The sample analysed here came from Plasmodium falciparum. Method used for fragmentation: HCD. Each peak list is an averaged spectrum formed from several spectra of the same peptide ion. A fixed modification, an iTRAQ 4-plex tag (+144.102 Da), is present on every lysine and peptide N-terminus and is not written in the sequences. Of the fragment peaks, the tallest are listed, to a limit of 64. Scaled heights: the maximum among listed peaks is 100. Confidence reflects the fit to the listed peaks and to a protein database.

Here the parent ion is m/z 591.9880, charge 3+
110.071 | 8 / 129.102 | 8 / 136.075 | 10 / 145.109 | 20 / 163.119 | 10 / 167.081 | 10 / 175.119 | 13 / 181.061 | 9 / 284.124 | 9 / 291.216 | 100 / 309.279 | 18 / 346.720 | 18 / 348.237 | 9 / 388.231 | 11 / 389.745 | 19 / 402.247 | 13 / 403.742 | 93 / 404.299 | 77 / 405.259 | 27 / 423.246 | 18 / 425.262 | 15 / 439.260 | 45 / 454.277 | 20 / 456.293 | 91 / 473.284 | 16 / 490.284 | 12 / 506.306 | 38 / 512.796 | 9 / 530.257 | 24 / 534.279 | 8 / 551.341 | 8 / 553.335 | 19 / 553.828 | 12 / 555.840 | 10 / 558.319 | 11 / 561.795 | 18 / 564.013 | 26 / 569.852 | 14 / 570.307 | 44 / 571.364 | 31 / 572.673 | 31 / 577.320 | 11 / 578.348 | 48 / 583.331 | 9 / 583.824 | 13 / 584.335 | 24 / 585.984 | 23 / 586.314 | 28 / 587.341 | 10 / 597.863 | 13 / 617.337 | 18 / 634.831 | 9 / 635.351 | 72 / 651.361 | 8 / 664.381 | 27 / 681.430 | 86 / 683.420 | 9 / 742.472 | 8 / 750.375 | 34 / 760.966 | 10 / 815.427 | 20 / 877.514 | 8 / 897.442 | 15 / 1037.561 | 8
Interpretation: KFQNAFDETNK (99%)
Modifications: only the fixed ones
Elemental formula: C71[13C]9H124N19[15N]3O23
Calculated mass: 1772.9423 Da
Intensity explained: 42%
Fragment annotation: 291.216: y1, 403.742: b4^2+, 635.351: y4, 439.260: b5^2+, 570.307: b7^2+, 506.306: y3, 750.375: y5, 586.314: precursor-NH3^3+, 405.259: y2, 585.984: precursor-H2O^3+, 145.109: whole tag, 346.720: b3^2+, 561.795: b7-NH3^2+, 617.337: y4-H2O, 897.442: y6, 388.231: y2-NH3, 512.796: b6^2+, 634.831: b8^2+, 877.514: b5